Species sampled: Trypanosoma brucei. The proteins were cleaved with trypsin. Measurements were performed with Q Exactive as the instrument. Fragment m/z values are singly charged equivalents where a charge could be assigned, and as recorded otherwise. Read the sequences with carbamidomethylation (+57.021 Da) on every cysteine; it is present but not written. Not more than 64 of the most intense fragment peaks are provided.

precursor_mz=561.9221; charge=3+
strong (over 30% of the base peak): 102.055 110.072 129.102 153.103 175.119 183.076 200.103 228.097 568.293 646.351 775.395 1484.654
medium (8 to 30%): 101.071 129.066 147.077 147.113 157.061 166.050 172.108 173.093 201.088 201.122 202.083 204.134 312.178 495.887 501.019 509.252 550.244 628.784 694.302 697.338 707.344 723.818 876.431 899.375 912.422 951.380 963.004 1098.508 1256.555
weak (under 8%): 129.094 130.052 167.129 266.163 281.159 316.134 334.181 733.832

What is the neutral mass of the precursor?
The value is 1682.744 Da, the product of (m/z − 1.00728) and 3.

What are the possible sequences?
AQPMSAGESQEGAQHR - 99%

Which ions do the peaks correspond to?
175.119 y_1; 312.178 y_2; 568.293 y_5; 697.338 y_6; 912.422 y_8; 1256.555 y_12; 628.784 y_12++; 694.302 y_13++; 1484.654 y_14; 200.103 b_2; 733.832 y_14-H2O++; 183.076 b_2-NH3; 172.108 a_2; 129.066 internal AG; 316.134 internal PMS; 101.071 immonium Q; 102.055 immonium E; 110.072 immonium H

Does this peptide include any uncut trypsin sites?
No missed cleavages.

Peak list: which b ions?
b2.